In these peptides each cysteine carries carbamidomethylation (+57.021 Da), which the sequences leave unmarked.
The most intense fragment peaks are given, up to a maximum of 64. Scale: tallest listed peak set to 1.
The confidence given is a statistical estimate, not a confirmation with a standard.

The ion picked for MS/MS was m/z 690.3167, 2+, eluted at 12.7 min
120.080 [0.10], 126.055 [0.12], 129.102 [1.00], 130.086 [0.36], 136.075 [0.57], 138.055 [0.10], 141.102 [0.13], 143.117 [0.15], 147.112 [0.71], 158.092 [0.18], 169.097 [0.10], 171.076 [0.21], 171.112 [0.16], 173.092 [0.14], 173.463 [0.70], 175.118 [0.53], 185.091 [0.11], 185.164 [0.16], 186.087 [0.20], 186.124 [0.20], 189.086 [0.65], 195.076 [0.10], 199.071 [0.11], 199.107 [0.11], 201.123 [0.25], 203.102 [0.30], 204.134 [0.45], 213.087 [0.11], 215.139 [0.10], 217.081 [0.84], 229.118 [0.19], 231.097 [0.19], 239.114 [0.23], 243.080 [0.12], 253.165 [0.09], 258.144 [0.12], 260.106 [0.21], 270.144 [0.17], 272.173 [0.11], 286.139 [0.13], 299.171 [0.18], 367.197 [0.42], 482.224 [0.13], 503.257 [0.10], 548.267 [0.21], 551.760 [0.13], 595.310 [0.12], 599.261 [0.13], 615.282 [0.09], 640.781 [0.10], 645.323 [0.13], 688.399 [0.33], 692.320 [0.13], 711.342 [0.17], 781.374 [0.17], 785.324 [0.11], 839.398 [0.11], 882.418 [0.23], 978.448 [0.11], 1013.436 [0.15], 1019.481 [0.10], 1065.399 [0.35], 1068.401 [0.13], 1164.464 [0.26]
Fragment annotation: [(129.102, "y1-H2O"), (130.086, "y1-NH3"), (136.075, "Imm-Y"), (147.112, "y1"), (186.124, "y2-H2O"), (204.134, "y2"), (260.106, "b2"), (367.197, "y3"), (482.224, "y4"), (551.760, "y10-H2O²⁺"), (595.310, "y5"), (599.261, "b5"), (640.781, "y11²⁺"), (692.320, "y6-H2O"), (781.374, "y7"), (785.324, "b7"), (882.418, "y8"), (1013.436, "b9"), (1019.481, "y9")]
Best hit: VCTHTADIDYGK [99%]
Molecular formula: C58H90N16O21S
Mass error: +0.1 ppm
Neutral mass: 1378.619 Da
Order not fixed by the main ion series: A6-D7

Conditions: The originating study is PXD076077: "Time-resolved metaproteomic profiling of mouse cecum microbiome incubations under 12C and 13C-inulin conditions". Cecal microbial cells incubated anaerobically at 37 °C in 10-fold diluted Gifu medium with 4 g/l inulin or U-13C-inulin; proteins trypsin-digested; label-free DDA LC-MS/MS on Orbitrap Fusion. Digestion of the proteins employed trypsin. Instrument: Orbitrap Fusion (fragmentation by HCD).